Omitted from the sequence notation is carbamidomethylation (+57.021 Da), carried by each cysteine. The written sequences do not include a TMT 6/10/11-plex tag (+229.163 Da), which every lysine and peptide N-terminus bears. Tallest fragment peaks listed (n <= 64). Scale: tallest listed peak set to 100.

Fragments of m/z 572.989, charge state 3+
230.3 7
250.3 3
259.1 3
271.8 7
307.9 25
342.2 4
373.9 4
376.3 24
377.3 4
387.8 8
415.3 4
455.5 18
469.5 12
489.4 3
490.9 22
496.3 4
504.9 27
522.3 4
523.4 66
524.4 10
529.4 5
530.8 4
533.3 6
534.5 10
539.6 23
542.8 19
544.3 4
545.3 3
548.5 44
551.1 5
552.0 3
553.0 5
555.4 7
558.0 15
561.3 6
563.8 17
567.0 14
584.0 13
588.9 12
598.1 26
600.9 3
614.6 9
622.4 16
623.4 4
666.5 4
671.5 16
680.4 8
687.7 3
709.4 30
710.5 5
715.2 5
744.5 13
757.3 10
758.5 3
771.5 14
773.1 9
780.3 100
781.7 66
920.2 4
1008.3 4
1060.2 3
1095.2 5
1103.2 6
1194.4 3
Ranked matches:
#1 LRDCYASVFK [very strong, 99%]
Chemical formula: C72[13C]8H127N17[15N]2O20S
Theoretical neutral mass: 1715.9435 Da
Share of listed intensity explained: 53%
Backbone bonds with an ion: 8 of 9
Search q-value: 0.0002
From protein: CTP synthase 2 (CTPS2, Q9NRF8)
Residues: 310-319
Organism: Homo sapiens
Precursor neutral mass: 1715.945 Da
Matched peaks: 376.3 (y1), 523.4 (y2), 622.4 (y3), 709.4 (y4), 780.3 (y5), 250.3 (b2++), 307.9 (b3++), 387.8 (b4++), 469.5 (b5++), 504.9 (b6++), 548.5 (b7++), 598.1 (b8++), 671.5 (b9++), 588.9 (b8-H2O++), 567.0 (p-H2O+++), 377.3 (y1 isotope), 524.4 (y2 isotope), 623.4 (y3 isotope), 710.5 (y4 isotope)

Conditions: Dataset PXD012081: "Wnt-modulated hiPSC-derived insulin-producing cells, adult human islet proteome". Origin (species): Homo sapiens. Recorded for this sample: run type: fraction series; material: hiPSC-derived pancreatic endocrine cells and adult pancreatic islets (mixed in TMT pool); extract: basic pH reversed-phase peptide fraction. Enzyme: trypsin. The measurements used Orbitrap Fusion as the mass spectrometer and CID for fragmentation. MS2 resolution: low (0.5 m/z tolerance).